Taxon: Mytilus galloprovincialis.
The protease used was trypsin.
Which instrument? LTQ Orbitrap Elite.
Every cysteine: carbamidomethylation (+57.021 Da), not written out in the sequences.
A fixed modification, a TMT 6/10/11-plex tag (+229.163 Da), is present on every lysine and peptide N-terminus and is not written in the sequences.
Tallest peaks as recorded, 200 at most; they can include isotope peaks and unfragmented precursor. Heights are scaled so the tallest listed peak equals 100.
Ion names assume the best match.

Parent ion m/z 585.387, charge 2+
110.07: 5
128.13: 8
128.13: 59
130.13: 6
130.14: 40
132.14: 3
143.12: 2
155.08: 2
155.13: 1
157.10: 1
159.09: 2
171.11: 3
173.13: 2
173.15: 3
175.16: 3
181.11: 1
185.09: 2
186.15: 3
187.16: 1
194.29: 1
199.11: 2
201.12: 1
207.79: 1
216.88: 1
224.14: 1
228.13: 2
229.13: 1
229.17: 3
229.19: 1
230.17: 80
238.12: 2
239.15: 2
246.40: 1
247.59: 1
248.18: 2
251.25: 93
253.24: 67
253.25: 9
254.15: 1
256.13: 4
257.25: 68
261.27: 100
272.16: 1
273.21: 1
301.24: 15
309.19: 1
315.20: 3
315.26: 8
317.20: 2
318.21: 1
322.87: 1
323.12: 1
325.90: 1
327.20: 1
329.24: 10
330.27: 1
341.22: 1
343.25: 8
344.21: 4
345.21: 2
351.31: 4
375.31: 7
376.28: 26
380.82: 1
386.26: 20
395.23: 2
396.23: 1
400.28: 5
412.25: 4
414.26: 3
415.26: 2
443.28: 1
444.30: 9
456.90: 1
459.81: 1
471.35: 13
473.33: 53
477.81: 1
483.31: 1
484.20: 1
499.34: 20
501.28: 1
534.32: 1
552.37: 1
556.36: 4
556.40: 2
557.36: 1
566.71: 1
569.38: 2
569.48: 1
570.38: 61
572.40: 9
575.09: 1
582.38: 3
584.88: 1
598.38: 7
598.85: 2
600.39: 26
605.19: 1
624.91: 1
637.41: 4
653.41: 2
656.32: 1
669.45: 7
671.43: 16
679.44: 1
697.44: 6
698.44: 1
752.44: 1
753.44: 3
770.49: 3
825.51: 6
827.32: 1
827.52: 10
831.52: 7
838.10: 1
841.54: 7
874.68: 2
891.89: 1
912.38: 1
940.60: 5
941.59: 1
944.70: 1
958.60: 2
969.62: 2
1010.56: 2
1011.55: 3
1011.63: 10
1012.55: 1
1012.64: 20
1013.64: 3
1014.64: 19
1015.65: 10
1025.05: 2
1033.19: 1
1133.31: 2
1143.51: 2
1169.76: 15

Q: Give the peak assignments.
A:
* 128.13 = reporter
* 128.13 = reporter
* 130.13 = reporter
* 130.14 = reporter
* 230.17 = intact tag
* 254.15 = internal GIT-H2O
* 272.16 = internal GIT
* 301.24 = a1
* 329.24 = b1
* 376.28 = y1
* 386.26 = b2
* 471.35 = a3
* 473.33 = y2
* 499.34 = b3
* 552.37 = y3-H2O
* 570.38 = y3
* 572.40 = a4
* 582.38 = b4-H2O
* 600.39 = b4
* 653.41 = y4-H2O
* 669.45 = a5
* 671.43 = y4
* 679.44 = b5-H2O
* 697.44 = b5
* 698.44 = b5 iso1
* 841.54 = y6
* 1169.76 = precursor

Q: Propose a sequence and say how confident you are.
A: VGITPPK - 98%

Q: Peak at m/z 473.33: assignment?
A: At m/z 473.33: y2, corresponding to the last 2 residues (PK), charge 1+.